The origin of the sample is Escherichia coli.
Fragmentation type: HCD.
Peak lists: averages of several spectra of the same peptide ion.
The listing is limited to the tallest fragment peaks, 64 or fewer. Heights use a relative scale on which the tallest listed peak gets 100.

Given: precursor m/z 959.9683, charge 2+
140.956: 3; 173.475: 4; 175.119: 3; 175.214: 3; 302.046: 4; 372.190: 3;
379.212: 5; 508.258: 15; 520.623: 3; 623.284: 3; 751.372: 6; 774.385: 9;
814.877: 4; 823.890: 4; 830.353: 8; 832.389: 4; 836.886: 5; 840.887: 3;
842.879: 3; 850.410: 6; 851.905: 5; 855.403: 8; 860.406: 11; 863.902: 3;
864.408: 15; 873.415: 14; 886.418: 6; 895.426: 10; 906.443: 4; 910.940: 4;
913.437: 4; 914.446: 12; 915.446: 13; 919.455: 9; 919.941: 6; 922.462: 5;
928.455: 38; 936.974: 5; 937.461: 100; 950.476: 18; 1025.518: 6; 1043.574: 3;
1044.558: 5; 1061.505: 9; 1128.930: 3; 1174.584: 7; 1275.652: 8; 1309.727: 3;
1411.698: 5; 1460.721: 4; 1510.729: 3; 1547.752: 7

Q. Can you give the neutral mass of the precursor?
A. 1917.922 Da, found by subtracting 1.00728 from the m/z and multiplying the difference by 2.

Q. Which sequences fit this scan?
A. AKGDSGQTLFYKDEGFR
Est. probability: 0.99

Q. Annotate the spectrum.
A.
* 175.119 = y1
* 372.190 = b4
* 379.212 = y3
* 508.258 = y4
* 623.284 = y5
* 751.372 = y6
* 774.385 = y13²⁺
* 851.905 = y15-NH3²⁺
* 860.406 = y15²⁺
* 863.902 = b16-H2O²⁺
* 864.408 = b16-NH3²⁺
* 914.446 = y7
* 915.446 = y16-H2O²⁺
* 1061.505 = y8
* 1174.584 = y9
* 1275.652 = y10
* 1411.698 = b13
* 1460.721 = y12
* 1547.752 = y13

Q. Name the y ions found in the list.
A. y1, y3, y4, y5, y6, y7, y8, y9, y10, y12, y13 and y15.

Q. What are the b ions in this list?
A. b4 and b13.

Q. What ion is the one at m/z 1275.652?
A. m/z 1275.652 = y10; the last 10 residues (TLFYKDEGFR), charge 1+.